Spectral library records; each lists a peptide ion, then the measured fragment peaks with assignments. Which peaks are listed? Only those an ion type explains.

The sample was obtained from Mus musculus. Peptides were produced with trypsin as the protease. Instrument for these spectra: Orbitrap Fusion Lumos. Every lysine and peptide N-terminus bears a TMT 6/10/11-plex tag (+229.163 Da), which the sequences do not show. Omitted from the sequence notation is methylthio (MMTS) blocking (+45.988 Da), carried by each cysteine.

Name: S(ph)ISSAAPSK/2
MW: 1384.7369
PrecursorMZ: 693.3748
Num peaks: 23
230.170 13 tag ion
376.275 4 y1+
397.168 5 b1+
412.275 6 b2-H3PO4+
463.307 1 y2+
499.307 2 b3-H3PO4+
560.360 23 y3+
579.273 2 b3-H2O+
586.339 1 b4-H3PO4+
631.397 8 y4+
644.387 100 precursor-H3PO4++
657.376 4 b5-H3PO4+
666.305 1 b4-H2O+
684.370 7 precursor-H2O++
702.434 4 y5+
728.413 7 b6-H3PO4+
737.343 3 b5-H2O+
755.353 1 b5+
789.466 5 y6+
826.390 4 b6+
858.488 1 y7-H2O+
876.497 9 y7+
989.581 5 y8+
Match probability: 0.99

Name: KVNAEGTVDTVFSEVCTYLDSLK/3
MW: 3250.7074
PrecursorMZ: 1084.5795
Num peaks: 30
102.055 11 imm E
120.081 25 imm F
136.076 16 imm Y
201.123 13 TV internal
217.082 15 DT internal
230.170 97 tag ion
376.276 87 y1+
400.774 9 b3++
489.359 27 y2+
500.814 14 b5++
529.323 25 b6++
576.392 53 y3+
579.848 26 b7++
580.348 26 b7++ 13C
587.429 19 b1+
629.383 27 b8++
686.895 100 b9++
691.418 42 y4+
728.415 50 b10-H2O++
728.916 59 b10-H2O++ 13C
737.419 44 b10++
737.920 54 b10++ 13C
777.946 14 b11-H2O++
786.957 29 b11++
804.503 35 y5+
860.489 10 b12++
967.568 18 y6+
1000.621 11 b5+
1217.612 23 y8+
1372.783 16 b9+
Match probability: 0.99

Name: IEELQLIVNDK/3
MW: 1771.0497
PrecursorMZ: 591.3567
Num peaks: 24
101.071 7 imm Q
102.055 7 imm E
230.170 23 tag ion
242.150 3 LQ internal
343.254 5 b1+
376.275 38 y1+
444.301 3 a2+
472.296 15 b2+
491.302 17 y2+
573.347 5 a3+
588.319 7 y3-NH3+
601.339 68 b3+
605.345 64 y3+
686.429 2 a4+
687.386 6 y4-NH3+
704.413 57 y4+
714.423 37 b4+
814.485 6 a5+
817.497 13 y5+
842.481 100 b5+
927.568 4 a6+
930.580 5 y6+
955.564 53 b6+
1068.648 7 b7+
Match probability: 0.99

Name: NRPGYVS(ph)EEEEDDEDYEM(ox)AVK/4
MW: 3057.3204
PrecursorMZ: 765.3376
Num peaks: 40
102.055 9 imm E
136.075 57 imm Y
230.170 16 tag ion
245.076 6 ED internal
259.074 7 EM(ox)-H2O internal
277.085 6 EM(ox) internal
293.113 6 YE internal
315.213 6 y4-CH4SO++
342.093 5 EDD-H2O internal
347.212 6 y4++
360.104 5 EDD internal
376.275 89 y1+
458.763 4 b6++
475.344 66 y2+
500.314 9 b2+
546.381 61 y3+
557.795 10 b8-H3PO4++
622.317 14 b9-H3PO4++
629.418 24 y4-CH4SO+
671.306 6 b9++
686.838 13 b10-H3PO4++
687.339 14 b10-H3PO4++ 13C
693.416 21 y4+
735.826 13 b10++
751.360 16 b11-H3PO4++
758.461 10 y5-CH4SO+
800.353 7 b11++
808.873 24 b12-H3PO4++
822.459 8 y5+
857.869 13 b12++
866.386 36 b13-H3PO4++
915.375 12 b13++
916.519 5 b6+
930.908 16 b14-H3PO4++
979.415 15 y14-H2O++
988.420 100 y14++
1028.904 6 b15-NH3++
1037.409 35 b15++
1069.952 8 b16-H3PO4++
1134.474 11 b17-H3PO4++
Match probability: 0.99

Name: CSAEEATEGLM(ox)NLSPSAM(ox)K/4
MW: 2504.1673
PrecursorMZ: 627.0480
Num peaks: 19
102.055 36 imm E
230.170 77 tag ion
238.118 13 PSA-H2O internal
256.129 18 PSA internal
376.276 100 y1+
389.720 48 y5++
523.311 18 y2+
530.350 25 y3-CH4SO+
537.237 37 b3+
594.345 24 y3+
666.280 52 b4+
714.435 38 y5-CH4SO+
778.433 44 y5+
795.321 57 b5+
801.467 16 y6-CH4SO+
865.466 15 y6+
866.358 36 b6+
949.394 17 b7-H2O+
967.404 13 b7+
Match probability: 0.99